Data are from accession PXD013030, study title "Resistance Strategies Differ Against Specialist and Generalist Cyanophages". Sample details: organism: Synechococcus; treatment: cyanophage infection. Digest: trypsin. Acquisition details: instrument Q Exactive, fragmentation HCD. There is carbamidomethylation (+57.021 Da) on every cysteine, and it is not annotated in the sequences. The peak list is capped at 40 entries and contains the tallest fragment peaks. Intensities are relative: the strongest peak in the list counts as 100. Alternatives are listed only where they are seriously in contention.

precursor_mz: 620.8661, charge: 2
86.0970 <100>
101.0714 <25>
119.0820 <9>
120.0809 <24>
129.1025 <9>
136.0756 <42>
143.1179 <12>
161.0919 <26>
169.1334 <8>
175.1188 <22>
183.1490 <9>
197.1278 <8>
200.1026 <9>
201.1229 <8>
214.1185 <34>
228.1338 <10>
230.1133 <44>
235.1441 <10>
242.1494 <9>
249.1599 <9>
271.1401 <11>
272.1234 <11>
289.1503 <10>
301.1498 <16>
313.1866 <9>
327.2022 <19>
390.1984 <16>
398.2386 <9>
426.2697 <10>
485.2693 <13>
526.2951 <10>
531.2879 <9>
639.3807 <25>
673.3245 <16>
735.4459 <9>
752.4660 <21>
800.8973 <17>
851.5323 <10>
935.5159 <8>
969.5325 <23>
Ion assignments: 86.0970 [Imm-L/I] | 101.0714 [Imm-Q] | 161.0919 [y2] | 200.1026 [internal AQ] | 201.1229 [internal VT] | 214.1185 [b2] | 228.1338 [internal NL] | 230.1133 [internal TQ] | 242.1494 [internal QI] | 271.1401 [y3-H2O] | 272.1234 [y3-NH3] | 289.1503 [y3] | 301.1498 [internal TQA] | 313.1866 [internal LAQ] | 327.2022 [b3] | 390.1984 [y4] | 398.2386 [b4] | 426.2697 [internal LAQI] | 526.2951 [b5] | 639.3807 [b6] | 735.4459 [b7-NH3] | 752.4660 [b7] | 851.5323 [b8]
Candidate sequences: {"VNLAQILVTQAA": 0.99}
Matched intensity: 65%
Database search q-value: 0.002